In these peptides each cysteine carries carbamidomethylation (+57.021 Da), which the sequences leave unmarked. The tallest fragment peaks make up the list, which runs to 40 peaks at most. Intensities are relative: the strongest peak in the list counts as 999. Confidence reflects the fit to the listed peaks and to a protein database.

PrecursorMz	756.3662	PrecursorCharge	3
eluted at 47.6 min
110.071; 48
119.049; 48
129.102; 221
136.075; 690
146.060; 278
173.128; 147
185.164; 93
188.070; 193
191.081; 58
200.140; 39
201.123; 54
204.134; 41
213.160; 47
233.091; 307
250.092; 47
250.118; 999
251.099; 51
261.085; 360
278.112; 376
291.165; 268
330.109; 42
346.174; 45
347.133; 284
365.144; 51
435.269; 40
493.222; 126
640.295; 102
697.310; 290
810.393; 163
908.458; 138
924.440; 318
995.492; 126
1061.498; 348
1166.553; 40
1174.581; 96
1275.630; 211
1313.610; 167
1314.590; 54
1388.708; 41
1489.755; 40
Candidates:
* NYSLNDATITLHNIGFSDSGK: high, 99%
Modifications: none
Molecular formula: C98H151N27O35
Calculated monoisotopic mass: 2266.0866 Da
Error: -4.3 ppm
Backbone bonds with an ion: 14 of 20
Residues the ladder does not order: N1-Y2, L4-A7, S17-D18, G20-K21
Marked peaks:
imm H: 110.071
y1-18: 129.102
imm Y: 136.075
int(SL-28): 173.128
int(SL): 201.123
y2: 204.134
int(YS-18): 233.091
a2: 250.118
int(YS): 251.099
b2-17: 261.085
b2: 278.112
y3: 291.165
b3-18: 347.133
b3: 365.144
y5: 493.222
y6: 640.295
y7: 697.310
y8: 810.393
y9: 924.440
y19(2+): 995.492
y10: 1061.498
y11: 1174.581
y12: 1275.630
y13: 1388.708
y14: 1489.755

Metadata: Sample source (organism): Homo sapiens. The peptides result from digestion with trypsin. Fragmentation = HCD.